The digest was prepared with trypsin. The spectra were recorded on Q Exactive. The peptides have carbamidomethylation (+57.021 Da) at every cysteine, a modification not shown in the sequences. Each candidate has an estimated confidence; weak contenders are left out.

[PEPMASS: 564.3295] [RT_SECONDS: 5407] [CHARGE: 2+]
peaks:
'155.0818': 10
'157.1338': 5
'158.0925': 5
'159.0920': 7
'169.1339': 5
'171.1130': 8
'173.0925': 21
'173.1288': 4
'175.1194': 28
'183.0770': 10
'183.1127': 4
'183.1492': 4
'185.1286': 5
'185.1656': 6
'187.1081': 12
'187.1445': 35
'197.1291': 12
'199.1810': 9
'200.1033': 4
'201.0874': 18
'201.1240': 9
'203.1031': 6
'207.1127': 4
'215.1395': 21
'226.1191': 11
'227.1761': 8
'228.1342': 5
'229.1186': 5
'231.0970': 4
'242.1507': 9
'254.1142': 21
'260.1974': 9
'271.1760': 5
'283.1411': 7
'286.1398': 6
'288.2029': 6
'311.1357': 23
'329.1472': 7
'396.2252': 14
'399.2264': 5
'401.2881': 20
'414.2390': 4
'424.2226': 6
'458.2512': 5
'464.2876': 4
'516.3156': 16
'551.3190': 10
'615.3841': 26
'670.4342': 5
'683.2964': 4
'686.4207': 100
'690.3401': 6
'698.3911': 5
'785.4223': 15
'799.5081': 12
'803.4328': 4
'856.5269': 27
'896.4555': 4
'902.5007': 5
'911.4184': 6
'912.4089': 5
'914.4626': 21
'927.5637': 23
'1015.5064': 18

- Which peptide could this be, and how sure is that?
  * EAAGIAVDLIR | 99%

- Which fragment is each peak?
  m/z 157.1338: internal IA-CO
m/z 158.0925: y1-NH3
m/z 171.1130: internal GI
m/z 173.0925: a2
m/z 175.1194: y1
m/z 183.0770: b2-H2O
m/z 185.1286: internal IA
m/z 199.1810: internal LI-CO
m/z 200.1033: internal AAG
m/z 201.0874: b2
m/z 201.1240: internal DL-CO
m/z 227.1761: internal LI
m/z 229.1186: internal DL
m/z 242.1507: internal AGI
m/z 254.1142: b3-H2O
m/z 271.1760: y2-NH3
m/z 286.1398: internal AVD
m/z 288.2029: y2
m/z 311.1357: b4-H2O
m/z 329.1472: b4
m/z 399.2264: internal IAVD
m/z 401.2881: y3
m/z 424.2226: b5-H2O
m/z 464.2876: y9++
m/z 516.3156: y4
m/z 615.3841: y5
m/z 686.4207: y6
m/z 799.5081: y7
m/z 856.5269: y8
m/z 927.5637: y9

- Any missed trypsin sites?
  No missed sites.

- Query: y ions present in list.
  y1, y2, y3, y4, y5, y6, y7, y8 and y9.

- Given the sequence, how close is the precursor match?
  Referenced to the computed m/z of 564.3246, the error is +8.7 ppm.